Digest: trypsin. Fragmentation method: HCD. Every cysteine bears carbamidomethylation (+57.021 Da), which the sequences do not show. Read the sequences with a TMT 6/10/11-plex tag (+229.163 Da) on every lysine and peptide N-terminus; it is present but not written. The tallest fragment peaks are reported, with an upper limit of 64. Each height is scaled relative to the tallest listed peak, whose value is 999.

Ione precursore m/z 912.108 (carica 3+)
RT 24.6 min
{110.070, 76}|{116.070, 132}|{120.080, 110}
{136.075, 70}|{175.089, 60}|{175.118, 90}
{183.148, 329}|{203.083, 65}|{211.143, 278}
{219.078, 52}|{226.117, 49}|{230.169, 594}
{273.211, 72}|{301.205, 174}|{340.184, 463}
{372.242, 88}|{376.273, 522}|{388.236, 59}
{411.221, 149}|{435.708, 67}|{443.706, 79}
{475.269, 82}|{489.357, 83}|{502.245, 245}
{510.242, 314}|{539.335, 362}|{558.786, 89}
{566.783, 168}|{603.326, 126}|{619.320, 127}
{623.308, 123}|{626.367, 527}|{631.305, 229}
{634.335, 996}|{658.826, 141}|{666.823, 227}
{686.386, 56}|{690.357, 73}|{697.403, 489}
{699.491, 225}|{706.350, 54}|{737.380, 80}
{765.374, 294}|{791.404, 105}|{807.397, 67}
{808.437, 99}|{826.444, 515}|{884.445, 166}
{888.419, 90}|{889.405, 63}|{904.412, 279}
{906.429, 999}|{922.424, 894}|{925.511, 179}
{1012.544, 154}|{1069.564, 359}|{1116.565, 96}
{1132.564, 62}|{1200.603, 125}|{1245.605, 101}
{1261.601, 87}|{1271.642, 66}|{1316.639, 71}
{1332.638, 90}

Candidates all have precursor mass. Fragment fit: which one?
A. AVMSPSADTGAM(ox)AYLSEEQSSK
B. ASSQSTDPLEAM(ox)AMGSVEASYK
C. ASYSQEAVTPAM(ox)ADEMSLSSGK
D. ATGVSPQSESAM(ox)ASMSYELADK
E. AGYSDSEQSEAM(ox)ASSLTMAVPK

B - ASSQSTDPLEAM(ox)AMGSVEASYK. Count the b and y ions that match: 2 for A, 20 for B, 3 for C, 3 for D and 2 for E.

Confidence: 98%
Fragment ions: imm(Y) = 136.075 | AM-CO internal = 175.089 | PL-CO internal = 183.148 | AM internal = 203.083 | PL internal = 211.143 | AM(ox) internal = 219.078 | tag ion = 230.169 | a1 = 273.211 | b1 = 301.205 | PLE internal = 340.184 | y1 = 376.273 | b2 = 388.236 | PLEA internal = 411.221 | b3 = 475.269 | y2 = 539.335 | b4 = 603.326 | y3 = 626.367 | b5 = 690.357 | y4 = 697.403 | b6 = 791.404 | y5-H2O = 808.437 | y5 = 826.444 | b7-H2O = 888.419 | b7-NH3 = 889.405 | b7 = 906.429 | y6 = 925.511 | y7 = 1012.544 | y8 = 1069.564 | b9 = 1116.565 | y9 = 1200.603 | b10 = 1245.605 | y10 = 1271.642 | b11 = 1316.639